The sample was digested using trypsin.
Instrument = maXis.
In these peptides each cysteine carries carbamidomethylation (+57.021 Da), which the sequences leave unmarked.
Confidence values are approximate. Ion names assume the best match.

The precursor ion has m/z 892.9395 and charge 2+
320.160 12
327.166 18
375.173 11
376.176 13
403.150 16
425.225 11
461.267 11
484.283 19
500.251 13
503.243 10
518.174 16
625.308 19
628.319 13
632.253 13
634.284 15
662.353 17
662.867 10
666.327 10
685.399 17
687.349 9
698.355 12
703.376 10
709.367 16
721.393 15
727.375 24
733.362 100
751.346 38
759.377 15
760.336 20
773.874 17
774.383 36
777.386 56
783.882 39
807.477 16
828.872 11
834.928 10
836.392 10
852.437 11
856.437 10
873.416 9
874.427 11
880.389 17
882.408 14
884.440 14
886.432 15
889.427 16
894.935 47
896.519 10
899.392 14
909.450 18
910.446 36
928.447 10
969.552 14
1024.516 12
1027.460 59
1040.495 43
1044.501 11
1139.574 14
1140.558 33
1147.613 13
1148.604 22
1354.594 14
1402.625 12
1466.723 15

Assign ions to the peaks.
[(320.160, "b3"), (327.166, "int(PTQ)"), (461.267, "y4"), (500.251, "b5-H2O"), (625.308, "y11-H2O++"), (628.319, "b6-H2O"), (703.376, "y6-H2O"), (721.393, "y6"), (727.375, "b7-H2O"), (733.362, "y13++"), (783.882, "y14++"), (852.437, "y7"), (884.440, "prec-NH3++"), (909.450, "y8"), (1040.495, "y9"), (1139.574, "y10")]

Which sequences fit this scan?
- AFTPTQVMGMM[+15.9949]LSNLK (prob. 95%)

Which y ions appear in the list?
y4, y6, y7, y8, y9, y10, y13 and y14.

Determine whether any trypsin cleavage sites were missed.
Missed cleavages: none.

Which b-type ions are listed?
b3.

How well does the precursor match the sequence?
The m/z calculates to 892.9408, so the error is -1.5 ppm.